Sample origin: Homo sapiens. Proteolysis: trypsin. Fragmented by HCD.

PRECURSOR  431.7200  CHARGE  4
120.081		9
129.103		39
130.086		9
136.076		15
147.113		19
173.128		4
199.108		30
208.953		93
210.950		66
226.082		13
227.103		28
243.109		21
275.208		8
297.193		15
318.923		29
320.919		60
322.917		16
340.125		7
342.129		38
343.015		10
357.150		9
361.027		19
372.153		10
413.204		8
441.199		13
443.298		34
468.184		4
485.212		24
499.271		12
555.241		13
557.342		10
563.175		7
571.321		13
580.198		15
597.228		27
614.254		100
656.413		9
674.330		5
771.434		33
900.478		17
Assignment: NQNQELPEDVNPAKK, almost certain, 99%
Mods: none
Formula: C72H118N22O27
Theoretical neutral mass: 1722.8537 Da
Share of listed intensity explained: 53%
Source protein: Advillin (AVIL, O75366)
Protein positions: 767-781
Species: Homo sapiens
Measured neutral mass: 1722.851 Da
Labelled peaks:
y1-H2O: 129.103
y1-NH3: 130.086
y1: 147.113
b2-NH3: 226.082
b2: 243.109
y2: 275.208
int. PAK: 297.193
b3-NH3: 340.125
int. PED: 342.129
b3: 357.150
int. NQE: 372.153
int. PEDV: 441.199
y4: 443.298
b4-NH3: 468.184
b4: 485.212
y9^2: 499.271
int. PEDVN: 555.241
y5: 557.342
b5-NH3: 597.228
b5: 614.254
y6: 656.413
y7: 771.434
y8: 900.478